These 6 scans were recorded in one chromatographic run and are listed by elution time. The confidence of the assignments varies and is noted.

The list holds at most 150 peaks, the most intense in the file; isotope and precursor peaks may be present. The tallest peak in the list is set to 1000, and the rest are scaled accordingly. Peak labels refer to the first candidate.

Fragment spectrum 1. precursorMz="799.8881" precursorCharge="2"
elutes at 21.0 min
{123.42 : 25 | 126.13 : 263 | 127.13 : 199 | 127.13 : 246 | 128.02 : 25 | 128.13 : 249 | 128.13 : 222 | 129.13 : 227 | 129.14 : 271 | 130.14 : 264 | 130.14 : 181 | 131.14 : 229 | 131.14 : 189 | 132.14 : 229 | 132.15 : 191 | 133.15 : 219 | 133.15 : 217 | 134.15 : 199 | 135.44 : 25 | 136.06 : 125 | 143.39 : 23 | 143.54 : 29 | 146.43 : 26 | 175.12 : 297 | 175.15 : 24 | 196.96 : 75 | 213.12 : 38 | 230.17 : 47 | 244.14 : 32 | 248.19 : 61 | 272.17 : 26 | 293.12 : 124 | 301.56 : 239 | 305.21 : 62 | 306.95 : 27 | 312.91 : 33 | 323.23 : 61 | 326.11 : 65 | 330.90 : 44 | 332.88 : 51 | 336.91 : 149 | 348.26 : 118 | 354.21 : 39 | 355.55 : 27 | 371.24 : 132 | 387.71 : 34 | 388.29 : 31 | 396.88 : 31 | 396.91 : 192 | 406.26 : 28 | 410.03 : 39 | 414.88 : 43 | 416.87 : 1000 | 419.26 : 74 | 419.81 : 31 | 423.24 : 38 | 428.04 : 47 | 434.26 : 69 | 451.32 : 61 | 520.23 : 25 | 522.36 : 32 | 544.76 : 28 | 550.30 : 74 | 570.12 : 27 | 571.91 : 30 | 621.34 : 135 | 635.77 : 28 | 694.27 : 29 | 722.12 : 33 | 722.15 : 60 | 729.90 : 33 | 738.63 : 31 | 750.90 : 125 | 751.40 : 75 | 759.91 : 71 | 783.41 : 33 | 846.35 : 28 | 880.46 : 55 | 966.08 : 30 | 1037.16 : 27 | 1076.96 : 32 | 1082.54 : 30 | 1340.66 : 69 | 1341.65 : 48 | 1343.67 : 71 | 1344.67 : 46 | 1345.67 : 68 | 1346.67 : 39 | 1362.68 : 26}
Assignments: [(175.12, "y1"), (371.24, "y3"), (419.26, "b1"), (550.30, "b2"), (621.34, "b3"), (354.21, "y3-NH3"), (520.23, "y4-H2O"), (783.41, "y7-H3PO4"), (880.46, "y8-H3PO4"), (1082.54, "y10-H3PO4"), (750.90, "p-H3PO4++"), (305.21, "intact tag"), (126.13, "reporter ion"), (127.13, "reporter ion"), (127.13, "reporter ion"), (128.13, "reporter ion"), (128.13, "reporter ion"), (129.13, "reporter ion"), (129.14, "reporter ion"), (130.14, "reporter ion"), (130.14, "reporter ion"), (131.14, "reporter ion"), (131.14, "reporter ion"), (132.14, "reporter ion"), (132.15, "reporter ion"), (133.15, "reporter ion"), (133.15, "reporter ion"), (134.15, "reporter ion"), (751.40, "p-H3PO4++ iso1")]
First choice: [TMTpro]-NMAPSQQS[Phospho]PVR, probability 90%; or [TMTpro]-NMAPS[Phospho]QQSPVR, probability 10%
Elemental formula: C57[13C]7H109N18[15N]2O23PS
Error: +0.5 ppm
Cleavages seen: 5 of 10

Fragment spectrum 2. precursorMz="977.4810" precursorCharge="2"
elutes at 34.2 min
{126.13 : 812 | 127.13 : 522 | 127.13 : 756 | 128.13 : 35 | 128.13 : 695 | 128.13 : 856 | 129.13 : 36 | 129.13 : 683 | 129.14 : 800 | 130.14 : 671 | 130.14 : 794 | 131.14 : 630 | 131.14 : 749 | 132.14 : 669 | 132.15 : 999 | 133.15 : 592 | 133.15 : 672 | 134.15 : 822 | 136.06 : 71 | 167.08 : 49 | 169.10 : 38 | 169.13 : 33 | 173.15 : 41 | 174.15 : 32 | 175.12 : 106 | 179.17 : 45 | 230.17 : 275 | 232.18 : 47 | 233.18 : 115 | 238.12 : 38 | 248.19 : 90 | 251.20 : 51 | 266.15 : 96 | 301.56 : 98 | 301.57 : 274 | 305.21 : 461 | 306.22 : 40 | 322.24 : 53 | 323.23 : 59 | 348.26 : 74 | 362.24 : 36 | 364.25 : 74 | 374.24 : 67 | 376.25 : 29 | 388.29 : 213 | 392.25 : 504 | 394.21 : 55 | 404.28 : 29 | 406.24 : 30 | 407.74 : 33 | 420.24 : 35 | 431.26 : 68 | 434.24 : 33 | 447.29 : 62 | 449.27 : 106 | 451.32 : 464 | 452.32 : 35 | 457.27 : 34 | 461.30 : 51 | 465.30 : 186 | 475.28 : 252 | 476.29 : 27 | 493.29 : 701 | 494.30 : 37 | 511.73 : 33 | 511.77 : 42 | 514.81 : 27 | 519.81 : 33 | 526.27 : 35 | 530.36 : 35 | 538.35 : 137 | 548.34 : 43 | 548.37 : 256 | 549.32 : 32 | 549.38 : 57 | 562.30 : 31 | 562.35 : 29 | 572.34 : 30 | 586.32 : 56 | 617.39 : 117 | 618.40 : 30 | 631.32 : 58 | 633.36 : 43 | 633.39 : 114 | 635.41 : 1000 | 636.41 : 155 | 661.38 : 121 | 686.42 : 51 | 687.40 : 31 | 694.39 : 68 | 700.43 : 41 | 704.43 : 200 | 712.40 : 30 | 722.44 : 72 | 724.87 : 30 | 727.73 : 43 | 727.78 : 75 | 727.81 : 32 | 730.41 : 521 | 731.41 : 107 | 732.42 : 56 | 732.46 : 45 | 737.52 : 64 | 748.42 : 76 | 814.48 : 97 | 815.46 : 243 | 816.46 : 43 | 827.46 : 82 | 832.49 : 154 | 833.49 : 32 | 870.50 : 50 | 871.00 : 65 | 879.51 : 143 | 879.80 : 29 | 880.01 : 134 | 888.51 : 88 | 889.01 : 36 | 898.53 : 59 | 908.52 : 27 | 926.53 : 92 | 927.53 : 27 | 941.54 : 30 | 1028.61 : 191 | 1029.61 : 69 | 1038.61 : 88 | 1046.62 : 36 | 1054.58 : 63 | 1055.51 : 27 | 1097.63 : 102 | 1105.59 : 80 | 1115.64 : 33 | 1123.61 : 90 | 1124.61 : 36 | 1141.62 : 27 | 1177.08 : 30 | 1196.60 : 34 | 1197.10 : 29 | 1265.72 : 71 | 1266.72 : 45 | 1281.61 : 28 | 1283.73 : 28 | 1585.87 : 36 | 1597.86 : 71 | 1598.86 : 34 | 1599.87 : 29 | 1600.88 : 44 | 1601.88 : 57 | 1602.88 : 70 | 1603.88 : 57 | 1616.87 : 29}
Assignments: [(451.32, "y1"), (538.35, "y2"), (635.41, "y3"), (392.25, "b1"), (493.29, "b2"), (661.38, "b4"), (617.39, "y3-H2O"), (704.43, "y4-H3PO4"), (832.49, "y5-H3PO4"), (1028.61, "y7-H3PO4"), (514.81, "y7-H3PO4++"), (475.28, "b2-H2O"), (572.34, "b3-H2O"), (730.41, "b5-H3PO4"), (827.46, "b6-H3PO4"), (926.53, "b7-H3PO4"), (1054.58, "b8-H3PO4"), (364.25, "a1"), (465.30, "a2"), (562.35, "a3"), (633.39, "a4"), (169.10, "internal PA"), (305.21, "intact tag"), (126.13, "reporter ion"), (127.13, "reporter ion"), (127.13, "reporter ion"), (128.13, "reporter ion"), (128.13, "reporter ion"), (128.13, "reporter ion"), (129.13, "reporter ion"), (129.13, "reporter ion"), (129.14, "reporter ion"), (130.14, "reporter ion"), (130.14, "reporter ion"), (131.14, "reporter ion"), (131.14, "reporter ion"), (132.14, "reporter ion"), (132.15, "reporter ion"), (133.15, "reporter ion"), (133.15, "reporter ion"), (134.15, "reporter ion"), (306.22, "intact tag iso1"), (452.32, "y1 iso1"), (476.29, "b2-H2O iso1"), (494.30, "b2 iso1"), (618.40, "y3-H2O iso1"), (636.41, "y3 iso1"), (731.41, "b5-H3PO4 iso1"), (833.49, "y5-H3PO4 iso1"), (927.53, "b7-H3PO4 iso1"), (1029.61, "y7-H3PO4 iso1")]
First choice: [TMTpro]-STPAS[Phospho]PVQS[Phospho]PSK[TMTpro], probability 99%
Elemental formula: C66[13C]14H136N16[15N]4O31P2
Error: -1.6 ppm
Cleavages seen: 6 of 11

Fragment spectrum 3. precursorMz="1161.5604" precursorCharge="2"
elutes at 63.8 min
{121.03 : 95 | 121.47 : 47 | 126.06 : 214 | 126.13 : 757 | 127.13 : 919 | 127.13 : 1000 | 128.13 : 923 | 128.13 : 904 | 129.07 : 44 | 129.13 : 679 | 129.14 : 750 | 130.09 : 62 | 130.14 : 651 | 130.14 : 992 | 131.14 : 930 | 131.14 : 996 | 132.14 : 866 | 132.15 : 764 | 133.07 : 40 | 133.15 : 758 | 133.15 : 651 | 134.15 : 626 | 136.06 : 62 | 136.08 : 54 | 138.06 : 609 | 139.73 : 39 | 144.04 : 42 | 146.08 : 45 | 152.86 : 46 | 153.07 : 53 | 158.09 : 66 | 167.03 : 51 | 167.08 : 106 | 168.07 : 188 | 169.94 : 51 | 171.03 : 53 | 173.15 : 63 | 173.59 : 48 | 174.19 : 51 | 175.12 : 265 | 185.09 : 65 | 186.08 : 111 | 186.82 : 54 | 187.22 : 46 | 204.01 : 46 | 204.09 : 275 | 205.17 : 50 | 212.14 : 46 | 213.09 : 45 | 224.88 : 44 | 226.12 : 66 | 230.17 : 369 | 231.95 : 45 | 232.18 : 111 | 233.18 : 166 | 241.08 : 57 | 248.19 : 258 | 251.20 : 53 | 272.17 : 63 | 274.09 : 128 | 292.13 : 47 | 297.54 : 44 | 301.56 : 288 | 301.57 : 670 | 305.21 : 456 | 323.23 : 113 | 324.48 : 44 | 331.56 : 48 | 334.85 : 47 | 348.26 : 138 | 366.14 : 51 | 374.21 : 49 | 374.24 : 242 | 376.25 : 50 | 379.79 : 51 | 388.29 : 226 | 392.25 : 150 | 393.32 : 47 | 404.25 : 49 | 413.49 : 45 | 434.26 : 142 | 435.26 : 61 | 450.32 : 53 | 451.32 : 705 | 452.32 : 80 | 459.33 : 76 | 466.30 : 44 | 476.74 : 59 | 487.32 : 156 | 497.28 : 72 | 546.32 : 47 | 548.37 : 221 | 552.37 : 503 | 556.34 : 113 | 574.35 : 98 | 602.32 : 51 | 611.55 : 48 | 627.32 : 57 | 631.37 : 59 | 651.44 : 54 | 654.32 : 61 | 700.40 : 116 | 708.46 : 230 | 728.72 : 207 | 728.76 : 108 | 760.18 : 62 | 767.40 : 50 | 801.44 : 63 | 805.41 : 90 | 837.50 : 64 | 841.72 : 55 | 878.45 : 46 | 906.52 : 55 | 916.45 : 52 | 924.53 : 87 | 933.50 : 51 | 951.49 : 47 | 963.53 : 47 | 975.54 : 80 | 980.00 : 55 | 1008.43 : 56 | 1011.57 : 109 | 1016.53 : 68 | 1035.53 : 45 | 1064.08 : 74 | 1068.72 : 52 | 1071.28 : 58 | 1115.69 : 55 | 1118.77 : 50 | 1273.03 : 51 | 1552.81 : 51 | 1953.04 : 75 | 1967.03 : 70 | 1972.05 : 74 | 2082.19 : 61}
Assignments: [(451.32, "y1"), (552.37, "y2"), (651.44, "y3"), (708.46, "y4"), (837.50, "y5"), (924.53, "y6"), (1011.57, "y7"), (392.25, "b1"), (906.52, "y6-H2O"), (1552.81, "y13-H3PO4"), (487.32, "b2-H2O"), (574.35, "b3-H3PO4"), (654.32, "b3-H2O"), (631.37, "b4-H3PO4"), (933.50, "b7-H3PO4"), (305.21, "intact tag"), (126.13, "reporter ion"), (127.13, "reporter ion"), (127.13, "reporter ion"), (128.13, "reporter ion"), (128.13, "reporter ion"), (129.13, "reporter ion"), (129.14, "reporter ion"), (130.14, "reporter ion"), (130.14, "reporter ion"), (131.14, "reporter ion"), (131.14, "reporter ion"), (132.14, "reporter ion"), (132.15, "reporter ion"), (133.15, "reporter ion"), (133.15, "reporter ion"), (134.15, "reporter ion"), (452.32, "y1 iso1")]
First choice: [TMTpro]-SLS[Phospho]GSTNT[Phospho]VSSEGVTK[TMTpro], probability 30%; or [TMTpro]-S[Phospho]LSGSTNT[Phospho]VSSEGVTK[TMTpro], probability 30%; or [TMTpro]-SLS[Phospho]GS[Phospho]TNTVSSEGVTK[TMTpro], probability 10%; or [TMTpro]-S[Phospho]LSGS[Phospho]TNTVSSEGVTK[TMTpro], probability 10%

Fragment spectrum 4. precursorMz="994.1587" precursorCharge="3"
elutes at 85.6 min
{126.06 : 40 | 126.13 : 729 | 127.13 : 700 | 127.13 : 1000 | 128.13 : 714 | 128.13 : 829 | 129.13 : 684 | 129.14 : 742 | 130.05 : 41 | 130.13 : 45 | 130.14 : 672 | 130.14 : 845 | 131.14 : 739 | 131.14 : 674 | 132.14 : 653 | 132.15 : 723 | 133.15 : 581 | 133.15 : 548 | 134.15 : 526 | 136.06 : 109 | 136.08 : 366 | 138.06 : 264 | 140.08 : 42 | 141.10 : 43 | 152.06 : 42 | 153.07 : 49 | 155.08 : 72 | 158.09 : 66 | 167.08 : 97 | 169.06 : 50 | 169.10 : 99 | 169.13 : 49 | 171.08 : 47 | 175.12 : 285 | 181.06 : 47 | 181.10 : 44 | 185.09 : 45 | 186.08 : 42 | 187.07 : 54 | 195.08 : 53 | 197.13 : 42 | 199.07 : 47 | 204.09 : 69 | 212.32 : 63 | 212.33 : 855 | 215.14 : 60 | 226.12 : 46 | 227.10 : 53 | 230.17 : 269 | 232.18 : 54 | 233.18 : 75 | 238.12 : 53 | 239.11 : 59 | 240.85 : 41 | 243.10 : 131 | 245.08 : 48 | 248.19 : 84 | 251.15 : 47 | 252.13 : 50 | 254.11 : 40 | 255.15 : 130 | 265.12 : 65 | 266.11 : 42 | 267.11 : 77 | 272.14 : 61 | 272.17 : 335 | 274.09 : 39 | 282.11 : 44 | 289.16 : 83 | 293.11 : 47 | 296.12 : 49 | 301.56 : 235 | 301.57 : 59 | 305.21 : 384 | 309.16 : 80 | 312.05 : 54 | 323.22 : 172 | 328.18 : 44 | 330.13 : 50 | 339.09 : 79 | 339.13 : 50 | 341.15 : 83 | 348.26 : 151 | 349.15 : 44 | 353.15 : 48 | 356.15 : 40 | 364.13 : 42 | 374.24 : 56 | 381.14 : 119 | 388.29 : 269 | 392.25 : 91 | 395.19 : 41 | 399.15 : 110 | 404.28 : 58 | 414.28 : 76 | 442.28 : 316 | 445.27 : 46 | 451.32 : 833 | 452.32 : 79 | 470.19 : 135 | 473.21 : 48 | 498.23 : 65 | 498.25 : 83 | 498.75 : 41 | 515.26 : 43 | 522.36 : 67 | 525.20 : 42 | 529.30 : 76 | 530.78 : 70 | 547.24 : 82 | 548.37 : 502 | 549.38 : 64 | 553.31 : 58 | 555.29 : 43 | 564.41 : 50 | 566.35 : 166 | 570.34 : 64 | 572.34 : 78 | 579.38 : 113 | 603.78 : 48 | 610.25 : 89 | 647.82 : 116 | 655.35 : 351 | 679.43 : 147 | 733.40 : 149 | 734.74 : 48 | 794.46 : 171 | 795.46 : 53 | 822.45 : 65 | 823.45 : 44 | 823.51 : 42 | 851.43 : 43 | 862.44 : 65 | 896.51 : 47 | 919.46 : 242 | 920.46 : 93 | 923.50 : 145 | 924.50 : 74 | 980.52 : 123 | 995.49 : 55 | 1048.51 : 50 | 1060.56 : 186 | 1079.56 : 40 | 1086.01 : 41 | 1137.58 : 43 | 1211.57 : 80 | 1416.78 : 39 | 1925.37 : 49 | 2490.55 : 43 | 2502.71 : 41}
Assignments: [(451.32, "y1"), (566.35, "y2"), (679.43, "y3"), (794.46, "y4"), (923.50, "y5"), (1060.56, "y6"), (530.78, "y6++"), (442.28, "b1"), (529.30, "b2"), (547.24, "b7++"), (603.78, "b8++"), (655.35, "b4-H3PO4"), (328.18, "b4-H3PO4++"), (498.25, "b7-H3PO4++"), (647.82, "b10-H3PO4++"), (414.28, "a1"), (341.15, "internal PEN"), (305.21, "intact tag"), (126.13, "reporter ion"), (127.13, "reporter ion"), (127.13, "reporter ion"), (128.13, "reporter ion"), (128.13, "reporter ion"), (129.13, "reporter ion"), (129.14, "reporter ion"), (130.13, "reporter ion"), (130.14, "reporter ion"), (130.14, "reporter ion"), (131.14, "reporter ion"), (131.14, "reporter ion"), (132.14, "reporter ion"), (132.15, "reporter ion"), (133.15, "reporter ion"), (133.15, "reporter ion"), (134.15, "reporter ion"), (452.32, "y1 iso1"), (498.75, "b7-H3PO4++ iso1"), (795.46, "y4 iso1"), (924.50, "y5 iso1")]
First choice: [TMTpro]-HSGS[Phospho]PENLGESTLNIHEDLDK[TMTpro], probability 98%
Elemental formula: C111[13C]14H201N30[15N]4O47P
Error: +2.4 ppm
Cleavages seen: 10 of 20

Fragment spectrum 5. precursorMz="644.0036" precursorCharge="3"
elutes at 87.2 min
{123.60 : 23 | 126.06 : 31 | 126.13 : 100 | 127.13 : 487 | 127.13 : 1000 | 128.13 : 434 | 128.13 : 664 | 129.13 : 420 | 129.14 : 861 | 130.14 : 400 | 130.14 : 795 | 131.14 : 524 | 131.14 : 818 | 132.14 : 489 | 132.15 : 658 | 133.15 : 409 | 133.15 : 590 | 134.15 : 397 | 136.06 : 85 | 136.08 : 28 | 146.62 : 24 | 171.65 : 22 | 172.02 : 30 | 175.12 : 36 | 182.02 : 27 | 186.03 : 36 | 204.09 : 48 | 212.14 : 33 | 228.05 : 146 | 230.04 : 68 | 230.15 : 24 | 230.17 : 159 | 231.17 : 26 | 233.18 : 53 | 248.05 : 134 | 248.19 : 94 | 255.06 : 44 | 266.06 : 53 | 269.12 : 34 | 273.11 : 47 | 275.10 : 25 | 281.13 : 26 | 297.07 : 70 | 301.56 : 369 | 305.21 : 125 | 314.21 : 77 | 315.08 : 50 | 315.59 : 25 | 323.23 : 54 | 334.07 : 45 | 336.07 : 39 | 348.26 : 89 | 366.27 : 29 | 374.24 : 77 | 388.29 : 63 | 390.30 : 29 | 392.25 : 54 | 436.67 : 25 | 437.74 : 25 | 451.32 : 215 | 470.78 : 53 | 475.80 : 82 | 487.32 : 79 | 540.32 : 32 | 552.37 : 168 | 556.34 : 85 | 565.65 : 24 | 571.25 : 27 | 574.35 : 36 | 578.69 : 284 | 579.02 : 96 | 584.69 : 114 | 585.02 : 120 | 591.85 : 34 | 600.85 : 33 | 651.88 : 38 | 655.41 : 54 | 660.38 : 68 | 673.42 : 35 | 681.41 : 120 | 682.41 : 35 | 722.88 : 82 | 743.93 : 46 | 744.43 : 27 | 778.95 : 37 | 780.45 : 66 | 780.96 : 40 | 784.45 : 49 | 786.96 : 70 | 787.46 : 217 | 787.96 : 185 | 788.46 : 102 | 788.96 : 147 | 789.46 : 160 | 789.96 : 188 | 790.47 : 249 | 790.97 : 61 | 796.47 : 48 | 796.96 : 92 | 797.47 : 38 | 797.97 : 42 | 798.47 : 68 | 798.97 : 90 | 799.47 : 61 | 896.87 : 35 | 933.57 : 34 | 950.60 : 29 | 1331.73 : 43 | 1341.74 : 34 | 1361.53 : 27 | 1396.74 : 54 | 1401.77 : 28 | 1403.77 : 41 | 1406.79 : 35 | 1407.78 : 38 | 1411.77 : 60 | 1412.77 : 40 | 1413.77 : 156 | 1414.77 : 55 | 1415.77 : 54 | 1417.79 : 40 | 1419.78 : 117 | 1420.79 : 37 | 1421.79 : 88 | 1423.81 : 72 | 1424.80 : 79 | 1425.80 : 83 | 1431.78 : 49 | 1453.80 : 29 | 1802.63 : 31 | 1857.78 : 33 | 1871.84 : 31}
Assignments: [(451.32, "y1"), (552.37, "y2"), (681.41, "y3"), (950.60, "y5"), (475.80, "y5++"), (540.32, "y6++"), (933.57, "y5-NH3"), (487.32, "b2-H3PO4"), (305.21, "intact tag"), (126.13, "reporter ion"), (127.13, "reporter ion"), (127.13, "reporter ion"), (128.13, "reporter ion"), (128.13, "reporter ion"), (129.13, "reporter ion"), (129.14, "reporter ion"), (130.14, "reporter ion"), (130.14, "reporter ion"), (131.14, "reporter ion"), (131.14, "reporter ion"), (132.14, "reporter ion"), (132.15, "reporter ion"), (133.15, "reporter ion"), (133.15, "reporter ion"), (134.15, "reporter ion"), (682.41, "y3 iso1")]
First choice: [TMTpro]-S[Phospho]LS[Phospho]VERLETK[TMTpro], probability 90%
Elemental formula: C65[13C]14H140N16[15N]4O30P2
Error: +1.0 ppm
Cleavages seen: 5 of 9

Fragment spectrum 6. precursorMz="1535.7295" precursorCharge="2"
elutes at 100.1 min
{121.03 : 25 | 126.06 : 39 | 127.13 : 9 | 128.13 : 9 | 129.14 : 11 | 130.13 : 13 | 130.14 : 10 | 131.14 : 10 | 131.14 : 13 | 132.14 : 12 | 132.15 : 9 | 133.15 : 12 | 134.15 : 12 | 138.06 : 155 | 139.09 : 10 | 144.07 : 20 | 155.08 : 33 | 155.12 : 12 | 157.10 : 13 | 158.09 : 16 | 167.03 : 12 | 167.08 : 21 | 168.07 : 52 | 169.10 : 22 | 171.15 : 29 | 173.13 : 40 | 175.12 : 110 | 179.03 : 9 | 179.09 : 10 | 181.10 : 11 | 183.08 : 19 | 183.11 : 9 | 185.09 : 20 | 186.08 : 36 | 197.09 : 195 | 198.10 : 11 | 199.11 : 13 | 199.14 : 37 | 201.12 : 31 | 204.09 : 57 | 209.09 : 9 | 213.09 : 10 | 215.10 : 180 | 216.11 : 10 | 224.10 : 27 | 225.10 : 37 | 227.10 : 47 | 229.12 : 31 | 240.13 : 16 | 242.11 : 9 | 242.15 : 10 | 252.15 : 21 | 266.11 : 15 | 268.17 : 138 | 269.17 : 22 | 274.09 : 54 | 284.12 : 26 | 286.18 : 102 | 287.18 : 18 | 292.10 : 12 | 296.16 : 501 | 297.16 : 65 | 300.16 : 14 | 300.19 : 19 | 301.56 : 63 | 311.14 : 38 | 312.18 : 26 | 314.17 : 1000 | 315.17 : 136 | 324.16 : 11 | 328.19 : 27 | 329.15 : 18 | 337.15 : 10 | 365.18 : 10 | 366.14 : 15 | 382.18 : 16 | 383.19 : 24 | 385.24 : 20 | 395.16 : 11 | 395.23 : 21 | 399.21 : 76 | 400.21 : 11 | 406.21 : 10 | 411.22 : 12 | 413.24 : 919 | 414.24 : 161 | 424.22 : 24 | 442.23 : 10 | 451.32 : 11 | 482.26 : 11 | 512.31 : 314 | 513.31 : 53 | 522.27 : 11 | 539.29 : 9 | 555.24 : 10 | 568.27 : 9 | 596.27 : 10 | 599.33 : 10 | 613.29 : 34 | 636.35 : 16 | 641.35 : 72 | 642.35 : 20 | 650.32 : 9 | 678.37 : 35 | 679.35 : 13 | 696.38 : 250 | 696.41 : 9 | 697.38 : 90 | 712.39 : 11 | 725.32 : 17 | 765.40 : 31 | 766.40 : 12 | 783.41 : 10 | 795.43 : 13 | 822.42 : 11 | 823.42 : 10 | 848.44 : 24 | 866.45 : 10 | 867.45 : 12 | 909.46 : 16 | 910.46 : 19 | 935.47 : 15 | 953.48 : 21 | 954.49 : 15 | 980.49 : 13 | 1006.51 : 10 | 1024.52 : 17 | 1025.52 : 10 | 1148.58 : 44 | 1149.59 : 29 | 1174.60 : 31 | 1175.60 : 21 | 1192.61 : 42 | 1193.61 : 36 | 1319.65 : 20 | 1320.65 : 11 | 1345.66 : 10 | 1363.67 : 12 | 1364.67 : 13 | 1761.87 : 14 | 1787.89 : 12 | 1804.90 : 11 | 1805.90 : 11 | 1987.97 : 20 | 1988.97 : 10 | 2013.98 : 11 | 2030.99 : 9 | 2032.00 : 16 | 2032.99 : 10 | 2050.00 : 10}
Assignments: [(175.12, "y1"), (312.18, "y2"), (399.21, "y3"), (599.33, "y5"), (696.38, "y6"), (215.10, "b2"), (314.17, "b3"), (413.24, "b4"), (512.31, "b5"), (641.35, "b6"), (712.39, "b7"), (158.09, "y1-NH3"), (382.18, "y3-NH3"), (678.37, "y6-H2O"), (679.35, "y6-NH3"), (765.40, "y7-H3PO4"), (866.45, "y8-H3PO4"), (953.48, "y9-H3PO4"), (1024.52, "y10-H3PO4"), (1192.61, "y12-H3PO4"), (1363.67, "y14-H3PO4"), (1804.90, "y19-H3PO4"), (2030.99, "y21-H3PO4"), (197.09, "b2-H2O"), (296.16, "b3-H2O"), (395.23, "b4-H2O"), (795.43, "b8-H2O"), (286.18, "a3"), (385.24, "a4"), (157.10, "internal PS-CO"), (167.08, "internal PS-H2O"), (169.10, "internal PA"), (171.15, "internal VV-CO"), (173.13, "internal TV-CO"), (183.11, "internal TV-H2O"), (185.09, "internal PS"), (199.11, "internal EP-CO"), (199.14, "internal VV"), (201.12, "internal TV"), (209.09, "internal EP-H2O"), (224.10, "internal PSG-H2O"), (225.10, "internal SH"), (227.10, "internal EP"), (229.12, "internal VE"), (240.13, "internal PAA"), (242.11, "internal PSG"), (300.16, "internal VEA"), (300.19, "internal TVV"), (324.16, "internal PEP"), (328.19, "internal VVE"), (329.15, "internal PSGS"), (442.23, "internal PSGSI"), (522.27, "internal PSLSH"), (555.24, "internal PEPSGS"), (127.13, "reporter ion"), (128.13, "reporter ion"), (129.14, "reporter ion"), (130.13, "reporter ion"), (130.14, "reporter ion"), (131.14, "reporter ion"), (131.14, "reporter ion"), (132.14, "reporter ion"), (132.15, "reporter ion"), (133.15, "reporter ion"), (134.15, "reporter ion"), (198.10, "b2-H2O iso1"), (216.11, "b2 iso1"), (287.18, "a3 iso1"), (297.16, "b3-H2O iso1"), (315.17, "b3 iso1"), (400.21, "y3 iso1"), (414.24, "b4 iso1"), (513.31, "b5 iso1"), (642.35, "b6 iso1"), (697.38, "y6 iso1"), (766.40, "y7-H3PO4 iso1"), (954.49, "y9-H3PO4 iso1"), (1025.52, "y10-H3PO4 iso1"), (1193.61, "y12-H3PO4 iso1"), (1364.67, "y14-H3PO4 iso1"), (1805.90, "y19-H3PO4 iso1"), (2032.00, "y21-H3PO4 iso1"), (2032.99, "y21-H3PO4 iso2")]
First choice: [Acetyl]-ATVVVEATEPEPSGSIGNPAASTS[Phospho]PSLSHR, probability 95%
Elemental formula: C126H205N36O51P
Error: +5.0 ppm
Cleavages seen: 11 of 29

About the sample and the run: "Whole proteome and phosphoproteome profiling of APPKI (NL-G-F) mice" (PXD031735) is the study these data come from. The biological material was derived from Mus musculus. Brains lysed, digested, labeled with 16 TMT tags and pooled; basic pH RP fractionation, 95% phosphopeptide enrichment and 5% whole proteome; nano-LC 2.5 h (proteome) or 4 h (phospho) gradient on Q Exactive HF. The sample: material: brain. Proteins were cut into peptides with trypsin. Recorded with HCD fragmentation (instrument: Q Exactive HF).